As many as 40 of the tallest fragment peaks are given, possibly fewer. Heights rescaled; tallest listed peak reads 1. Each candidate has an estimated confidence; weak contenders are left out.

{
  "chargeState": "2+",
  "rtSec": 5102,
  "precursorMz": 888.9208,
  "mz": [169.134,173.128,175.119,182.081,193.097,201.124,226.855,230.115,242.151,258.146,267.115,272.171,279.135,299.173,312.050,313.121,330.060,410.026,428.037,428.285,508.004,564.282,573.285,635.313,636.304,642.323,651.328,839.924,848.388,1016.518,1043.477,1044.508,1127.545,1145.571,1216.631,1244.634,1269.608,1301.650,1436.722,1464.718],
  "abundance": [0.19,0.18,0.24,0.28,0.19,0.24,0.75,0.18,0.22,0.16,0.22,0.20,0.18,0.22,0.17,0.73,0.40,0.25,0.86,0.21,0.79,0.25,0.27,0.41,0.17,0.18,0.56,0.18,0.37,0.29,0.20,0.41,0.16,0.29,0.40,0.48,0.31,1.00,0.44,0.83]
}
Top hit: TGEQFERPVTVGYMY - very high
Mods: none | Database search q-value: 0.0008 | Protein match: DNA-directed RNA polymerase subunit beta (rpoB, P0A8V4) | Position in protein: 1217-1231 | Peptide ends: one end was not made by the enzyme | Order not shown by the fragments: T1-R7, P8-V9
Fragment ions: 173.128 is int(VT-CO) | 182.081 is y1 | 201.124 is int(VT) | 258.146 is int(TVG) | 313.121 is y2 | 564.282 is b10-H2O++ | 573.285 is b10++ | 642.323 is b12-H2O++ | 651.328 is b12++ | 848.388 is b7 | 1016.518 is a9 | 1044.508 is b9 | 1127.545 is b10-H2O | 1145.571 is b10 | 1216.631 is a11 | 1244.634 is b11 | 1301.650 is b12 | 1436.722 is a13 | 1464.718 is b13

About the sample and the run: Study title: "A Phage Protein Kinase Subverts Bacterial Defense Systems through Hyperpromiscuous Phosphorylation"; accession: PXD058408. Sampled organism(s): Escherichia coli. Recorded for this sample: material: cells. The peptides come from proteins digested with trypsin. Fragmented using HCD.